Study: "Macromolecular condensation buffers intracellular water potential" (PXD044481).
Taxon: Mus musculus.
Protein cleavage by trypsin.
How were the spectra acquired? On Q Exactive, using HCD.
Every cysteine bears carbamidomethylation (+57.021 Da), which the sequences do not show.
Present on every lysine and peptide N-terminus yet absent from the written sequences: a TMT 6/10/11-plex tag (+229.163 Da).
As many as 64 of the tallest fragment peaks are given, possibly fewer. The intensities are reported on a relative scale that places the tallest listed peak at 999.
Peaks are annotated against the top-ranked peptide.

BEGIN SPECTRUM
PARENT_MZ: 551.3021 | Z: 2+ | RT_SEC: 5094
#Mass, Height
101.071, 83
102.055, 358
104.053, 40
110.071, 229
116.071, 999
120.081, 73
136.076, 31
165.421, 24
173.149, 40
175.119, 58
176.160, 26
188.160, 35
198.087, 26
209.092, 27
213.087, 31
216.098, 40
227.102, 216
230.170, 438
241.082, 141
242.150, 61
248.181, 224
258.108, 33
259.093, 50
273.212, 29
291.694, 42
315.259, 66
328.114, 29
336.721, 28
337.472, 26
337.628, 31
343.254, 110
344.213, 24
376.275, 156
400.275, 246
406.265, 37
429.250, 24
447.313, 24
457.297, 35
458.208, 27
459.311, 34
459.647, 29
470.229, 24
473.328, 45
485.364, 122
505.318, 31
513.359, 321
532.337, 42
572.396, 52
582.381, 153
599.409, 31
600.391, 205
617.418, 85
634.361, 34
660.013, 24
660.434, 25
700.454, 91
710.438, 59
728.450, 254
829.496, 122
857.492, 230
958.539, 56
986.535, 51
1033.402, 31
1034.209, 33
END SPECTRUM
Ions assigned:
imm. Q: 101.071
imm. E: 102.055
y1: 116.071
SQ-H2O internal: 198.087
SQ internal: 216.098
y2-H2O: 227.102
tag ion: 230.170
EE-H2O internal: 241.082
QE internal: 258.108
EE internal: 259.093
a1: 315.259
b1: 343.254
b2: 400.275
a3: 485.364
b3: 513.359
a4: 572.396
b4-H2O: 582.381
b4: 600.391
a5: 700.454
b5-H2O: 710.438
b5: 728.450
a6: 829.496
b6: 857.492
a7: 958.539
b7: 986.535
Assignment: LGLSQEEP
Match confidence: high
Chemical formula: C45[13C]4H81N10[15N]O17 | Theoretical neutral mass: 1100.5916 Da | Error: -1.8 ppm | Intensity explained: 71% | Bonds covered: 7 of 7 | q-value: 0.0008 | Observed mass: 1100.590 Da | Residues the ladder does not order: none